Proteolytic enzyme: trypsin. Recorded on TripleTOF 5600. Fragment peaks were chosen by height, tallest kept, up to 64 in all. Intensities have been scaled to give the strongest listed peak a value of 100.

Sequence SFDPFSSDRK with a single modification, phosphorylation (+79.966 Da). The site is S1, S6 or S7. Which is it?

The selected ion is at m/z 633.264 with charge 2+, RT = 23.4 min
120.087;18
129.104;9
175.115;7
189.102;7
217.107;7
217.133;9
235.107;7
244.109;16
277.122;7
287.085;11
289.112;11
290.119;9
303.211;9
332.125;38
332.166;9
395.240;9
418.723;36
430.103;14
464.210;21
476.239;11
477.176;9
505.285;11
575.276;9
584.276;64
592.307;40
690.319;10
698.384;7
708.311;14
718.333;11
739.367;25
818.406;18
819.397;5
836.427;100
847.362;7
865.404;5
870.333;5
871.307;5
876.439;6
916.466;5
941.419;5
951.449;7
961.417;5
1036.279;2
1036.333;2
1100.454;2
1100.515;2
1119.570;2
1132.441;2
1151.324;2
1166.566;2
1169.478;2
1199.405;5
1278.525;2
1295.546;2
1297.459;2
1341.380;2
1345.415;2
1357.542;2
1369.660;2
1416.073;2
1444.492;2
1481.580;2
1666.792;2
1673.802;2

It is S1, and not S6, that fits y(7)++ at 418.723, y(5) at 592.307 and y(7) at 836.427. The assignment to S1 agrees with y(7)++ at 418.723, y(5) at 592.307 and y(7) at 836.427, while the assignment to S7 does not. The modification is placed on S1, which gives S[Phospho]FDPFSSDRK.

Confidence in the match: firm
Fragment matches:
| m/z | ion |
|---|---|
| 129.104 | y(1)-H2O |
| 235.107 | internal-FS |
| 303.211 | y(2) |
| 332.125 | b(3)-H3PO4 |
| 418.723 | y(7)++ |
| 430.103 | b(3) |
| 476.239 | y(8)++ |
| 575.276 | y(5)-NH3 |
| 584.276 | precursor-H3PO4++ |
| 592.307 | y(5) |
| 690.319 | internal-PFSSDR |
| 739.367 | y(6) |
| 818.406 | y(7)-H2O |
| 819.397 | y(7)-NH3 |
| 836.427 | y(7) |
| 951.449 | y(8) |